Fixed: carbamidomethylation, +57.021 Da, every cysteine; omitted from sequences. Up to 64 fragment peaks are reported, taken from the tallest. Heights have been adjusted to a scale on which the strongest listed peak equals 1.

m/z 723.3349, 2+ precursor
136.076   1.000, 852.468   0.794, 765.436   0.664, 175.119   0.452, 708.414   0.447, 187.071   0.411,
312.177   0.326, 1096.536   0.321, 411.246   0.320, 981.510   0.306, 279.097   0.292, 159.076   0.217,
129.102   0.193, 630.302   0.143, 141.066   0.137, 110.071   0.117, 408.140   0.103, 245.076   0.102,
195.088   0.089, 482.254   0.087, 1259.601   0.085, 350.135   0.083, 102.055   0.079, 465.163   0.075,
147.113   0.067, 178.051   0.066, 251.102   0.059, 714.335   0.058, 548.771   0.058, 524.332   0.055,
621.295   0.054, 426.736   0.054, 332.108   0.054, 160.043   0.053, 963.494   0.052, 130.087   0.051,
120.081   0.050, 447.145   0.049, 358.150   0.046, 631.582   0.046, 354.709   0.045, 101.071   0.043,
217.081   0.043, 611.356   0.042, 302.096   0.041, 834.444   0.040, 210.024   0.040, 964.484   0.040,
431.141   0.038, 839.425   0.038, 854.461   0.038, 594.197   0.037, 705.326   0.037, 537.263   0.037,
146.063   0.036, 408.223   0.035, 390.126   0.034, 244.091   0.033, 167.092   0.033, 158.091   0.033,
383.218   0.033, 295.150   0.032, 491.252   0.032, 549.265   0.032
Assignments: y1 = 175.12 | y2 = 312.18 | y3 = 411.25 | y4 = 524.33 | y5 = 611.36 | y6 = 708.41 | y6(2+) = 354.71 | y7 = 765.44 | y7(2+) = 383.22 | y8 = 852.47 | y8(2+) = 426.74 | y9 = 981.51 | y10 = 1096.54 | y10(2+) = 548.77 | y11 = 1259.60 | y11(2+) = 630.30 | b2 = 187.07 | b3 = 350.14 | b4 = 465.16 | b5 = 594.20 | y1-NH3 = 158.09 | y2-NH3 = 295.15 | y9-H2O = 963.49 | y9-NH3 = 964.48 | y9-H2O(2+) = 482.25 | y11-H2O(2+) = 621.30 | b4-H2O = 447.15 | a2 = 159.08 | precursor-H2O(2+) = 714.34 | internal ES = 217.08 | internal DE = 245.08 | internal YD-CO = 251.10 | internal YD = 279.10 | internal DES = 332.11 | internal EYD-H2O = 390.13 | internal EYD = 408.14 | imm E = 102.06 | imm H = 110.07 | imm Y = 136.08
Likeliest peptide: GEYDESGPSIVHR
Conf.: high
Mods: none
Formula: C61H92N18O23
Monoisotopic mass: 1444.6583 Da
Bonds covered: 11 of 12

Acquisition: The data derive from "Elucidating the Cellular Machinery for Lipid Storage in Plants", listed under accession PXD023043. The sample was obtained from Nicotiana benthamiana. The study searches for proteins that interact with lipid droplet biogenesis factors in plants. GFP-tagged Arabidopsis LDIP and SEIPIN1 (with or without co-expressed LEC2) or free GFP were transiently expressed in Nicotiana benthamiana leaves and captured on GFP-Trap beads, and co-purified proteins were identified by mass spectrometry. Sample conditions: material: leaf GFP affinity capture eluate; extract: GFP-Trap pull-down, in-gel trypsin digest. The protease used was trypsin. Mass spectrometer used: Q Exactive.